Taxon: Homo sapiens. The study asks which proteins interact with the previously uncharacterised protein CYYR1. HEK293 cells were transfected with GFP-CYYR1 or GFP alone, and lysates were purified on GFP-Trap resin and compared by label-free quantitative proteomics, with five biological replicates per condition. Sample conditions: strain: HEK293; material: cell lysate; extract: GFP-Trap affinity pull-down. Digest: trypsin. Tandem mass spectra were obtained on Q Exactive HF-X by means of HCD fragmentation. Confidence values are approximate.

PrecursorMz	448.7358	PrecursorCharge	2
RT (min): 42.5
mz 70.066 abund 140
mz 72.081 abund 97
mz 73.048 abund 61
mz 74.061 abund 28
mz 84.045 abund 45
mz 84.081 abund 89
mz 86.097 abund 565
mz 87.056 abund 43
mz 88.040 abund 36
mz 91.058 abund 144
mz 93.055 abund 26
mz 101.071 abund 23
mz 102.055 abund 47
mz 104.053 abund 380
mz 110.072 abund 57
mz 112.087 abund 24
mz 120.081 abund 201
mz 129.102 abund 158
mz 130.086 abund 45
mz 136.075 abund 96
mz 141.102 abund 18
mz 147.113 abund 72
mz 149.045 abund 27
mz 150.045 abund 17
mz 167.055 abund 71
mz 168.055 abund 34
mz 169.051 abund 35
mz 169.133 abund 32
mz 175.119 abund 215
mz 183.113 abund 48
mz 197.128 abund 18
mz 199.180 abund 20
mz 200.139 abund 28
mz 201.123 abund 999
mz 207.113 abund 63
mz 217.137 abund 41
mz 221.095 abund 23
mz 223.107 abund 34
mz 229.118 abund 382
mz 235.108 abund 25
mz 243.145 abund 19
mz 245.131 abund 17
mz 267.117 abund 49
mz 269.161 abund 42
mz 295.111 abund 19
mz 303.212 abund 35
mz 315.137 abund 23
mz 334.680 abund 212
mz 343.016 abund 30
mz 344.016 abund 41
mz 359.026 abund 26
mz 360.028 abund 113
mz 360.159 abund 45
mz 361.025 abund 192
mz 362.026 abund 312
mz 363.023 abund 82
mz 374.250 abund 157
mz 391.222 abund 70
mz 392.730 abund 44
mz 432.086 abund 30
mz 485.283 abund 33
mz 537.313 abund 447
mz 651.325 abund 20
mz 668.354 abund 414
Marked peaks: 175.119 (y1) | 303.212 (y2) | 537.313 (y4) | 269.161 (y4(2+)) | 668.354 (y5) | 334.680 (y5(2+)) | 229.118 (b2) | 360.159 (b3) | 651.325 (y5-NH3) | 201.123 (a2) | 207.113 (int SF-CO) | 235.108 (int SF) | 72.081 (immonium V) | 84.081 (immonium K-NH3) | 104.053 (immonium M) | 112.087 (immonium R-NH3) | 120.081 (immonium F)
Candidates, best first:
  (+42.01)-VSMSFKR	more likely than not, 70%
  other	less likely, 30%
Precursor neutral mass: 895.457 Da